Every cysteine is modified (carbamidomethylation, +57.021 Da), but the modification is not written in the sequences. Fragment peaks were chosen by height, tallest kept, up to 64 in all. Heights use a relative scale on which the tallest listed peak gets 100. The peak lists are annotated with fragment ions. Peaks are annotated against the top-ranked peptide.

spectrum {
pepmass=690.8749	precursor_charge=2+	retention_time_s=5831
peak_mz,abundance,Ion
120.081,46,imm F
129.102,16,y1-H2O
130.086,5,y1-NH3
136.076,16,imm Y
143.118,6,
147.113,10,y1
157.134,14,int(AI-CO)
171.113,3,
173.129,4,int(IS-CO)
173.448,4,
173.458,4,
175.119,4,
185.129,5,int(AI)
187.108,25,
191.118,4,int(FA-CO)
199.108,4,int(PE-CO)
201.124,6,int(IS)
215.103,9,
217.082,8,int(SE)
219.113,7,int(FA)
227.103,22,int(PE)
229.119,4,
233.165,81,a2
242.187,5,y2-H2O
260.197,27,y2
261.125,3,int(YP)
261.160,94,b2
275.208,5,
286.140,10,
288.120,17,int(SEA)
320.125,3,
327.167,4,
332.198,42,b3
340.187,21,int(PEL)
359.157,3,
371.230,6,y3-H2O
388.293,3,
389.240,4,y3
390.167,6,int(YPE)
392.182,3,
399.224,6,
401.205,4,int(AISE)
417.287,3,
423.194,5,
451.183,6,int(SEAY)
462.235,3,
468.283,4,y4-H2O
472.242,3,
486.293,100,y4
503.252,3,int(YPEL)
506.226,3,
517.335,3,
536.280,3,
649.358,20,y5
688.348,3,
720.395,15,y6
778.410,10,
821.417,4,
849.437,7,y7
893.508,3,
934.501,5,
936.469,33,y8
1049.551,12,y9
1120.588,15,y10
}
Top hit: LFAISEAYPELK, 0.99
Matched intensity: 83% | Backbone bonds with an ion: 10 of 11 | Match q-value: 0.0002 | Protein's organism: Fusobacterium nucleatum | Precursor neutral mass: 1379.735 Da | Order not shown by the fragments: L1-F2

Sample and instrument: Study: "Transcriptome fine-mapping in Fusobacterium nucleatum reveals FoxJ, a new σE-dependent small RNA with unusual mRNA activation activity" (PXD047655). The analysed material came from Fusobacterium nucleatum subsp. nucleatum ATCC 23726. The sample: strain: ATCC 23726; material: cells; genome: NZ_CP028109.1. The protease here was trypsin. For these measurements the instrument was Orbitrap Fusion and fragmentation was done by HCD.